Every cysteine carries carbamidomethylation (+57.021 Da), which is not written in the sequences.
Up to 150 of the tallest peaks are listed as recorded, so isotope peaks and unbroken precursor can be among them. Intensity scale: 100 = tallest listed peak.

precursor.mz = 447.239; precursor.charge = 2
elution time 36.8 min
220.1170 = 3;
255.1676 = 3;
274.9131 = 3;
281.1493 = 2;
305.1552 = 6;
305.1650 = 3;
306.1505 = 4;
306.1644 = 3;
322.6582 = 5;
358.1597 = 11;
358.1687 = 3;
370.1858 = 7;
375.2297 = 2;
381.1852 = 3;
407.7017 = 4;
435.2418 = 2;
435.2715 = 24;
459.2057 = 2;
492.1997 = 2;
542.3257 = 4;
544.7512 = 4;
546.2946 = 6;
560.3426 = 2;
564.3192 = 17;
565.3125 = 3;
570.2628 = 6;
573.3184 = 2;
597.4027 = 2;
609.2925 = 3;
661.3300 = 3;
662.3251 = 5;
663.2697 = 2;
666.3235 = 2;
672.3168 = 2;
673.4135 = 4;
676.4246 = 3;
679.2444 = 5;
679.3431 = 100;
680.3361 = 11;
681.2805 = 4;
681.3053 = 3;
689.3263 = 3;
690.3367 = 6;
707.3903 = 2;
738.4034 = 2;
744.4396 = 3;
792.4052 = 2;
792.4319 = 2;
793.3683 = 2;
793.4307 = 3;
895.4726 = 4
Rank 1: TLDELFR
Confidence: 98%
Molecular formula: C40H64N10O13
Theoretical neutral mass: 892.4654 Da
Explained intensity: 55%
Cleavages seen: 4 of 6
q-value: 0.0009
Measured neutral mass: 892.463 Da
Order taken from the database: L5-R7
Explained peaks:
* 679.3431 = y5
* 435.2715 = y3
* 564.3192 = y4
* 358.1597 = internal-LDE
* 546.2946 = y4-H2O
* 662.3251 = y5-NH3
* 305.1650 = y2-NH3
* 661.3300 = y5-H2O
* 459.2057 = b4
* 792.4319 = y6

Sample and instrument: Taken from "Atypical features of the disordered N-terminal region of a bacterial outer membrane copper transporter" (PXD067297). The origin of the sample is Caulobacter vibrioides NA1000. The sample: strain: NA1000; medium: PYE. Protein digestion was performed with trypsin. Analysis was carried out on timsTOF Pro.